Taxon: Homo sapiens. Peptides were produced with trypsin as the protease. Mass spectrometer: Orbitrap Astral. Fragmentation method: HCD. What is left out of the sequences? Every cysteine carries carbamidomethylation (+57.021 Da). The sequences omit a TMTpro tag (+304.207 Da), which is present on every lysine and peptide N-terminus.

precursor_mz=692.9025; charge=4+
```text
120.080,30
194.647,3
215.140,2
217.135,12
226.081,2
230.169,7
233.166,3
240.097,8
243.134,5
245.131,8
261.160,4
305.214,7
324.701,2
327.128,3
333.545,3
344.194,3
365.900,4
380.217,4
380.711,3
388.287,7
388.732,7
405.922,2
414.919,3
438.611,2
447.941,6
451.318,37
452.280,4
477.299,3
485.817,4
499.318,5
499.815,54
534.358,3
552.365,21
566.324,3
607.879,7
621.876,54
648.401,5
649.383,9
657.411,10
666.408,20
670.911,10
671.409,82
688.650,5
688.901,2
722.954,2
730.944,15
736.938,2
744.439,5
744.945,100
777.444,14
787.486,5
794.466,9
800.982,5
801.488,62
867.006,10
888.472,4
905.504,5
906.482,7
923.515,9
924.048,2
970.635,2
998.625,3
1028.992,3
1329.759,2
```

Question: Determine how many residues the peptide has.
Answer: Residues: 15.

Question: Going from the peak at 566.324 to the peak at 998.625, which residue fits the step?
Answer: They sit 432.301 apart, and that matches lysine (K) with a TMTpro tag (residue mass 432.302).

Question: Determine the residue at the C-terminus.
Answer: Lysine (K)

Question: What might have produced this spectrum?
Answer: FNKPFVFLMIEQNTK - 99%

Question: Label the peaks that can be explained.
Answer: y1 at 451.318 | y2 at 552.365 | y3 at 666.408 | y4 at 794.466 | y5 at 923.515 | b1 at 452.280 | b2 at 566.324 | b3 at 998.625 | b3^2 at 499.815 | b5^2 at 621.876 | b6^2 at 671.409 | b7^2 at 744.945 | b8^2 at 801.488 | b9^2 at 867.006 | y2-H2O at 534.358 | y3-H2O at 648.401 | y3-NH3 at 649.383 | y3-H2O^2 at 324.701 | y4-NH3 at 777.444 | y4-H2O^2 at 388.732 | y5-H2O at 905.504 | y5-NH3 at 906.482 | a3 at 970.635 | precursor-NH3^4 at 688.650 | IE-CO internal at 215.140 | LM-CO internal at 217.135 | FL-CO internal at 233.166 | IE internal at 243.134 | LM internal at 245.131 | FL internal at 261.160 | PFV internal at 344.194 | imm F at 120.080 | cleaved tag at 305.214 | precursor-NH3^4 isotope at 688.901

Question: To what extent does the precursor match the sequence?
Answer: That is an error of -3.9 ppm, since the calculated m/z is 692.9052.

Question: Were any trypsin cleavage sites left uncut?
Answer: None.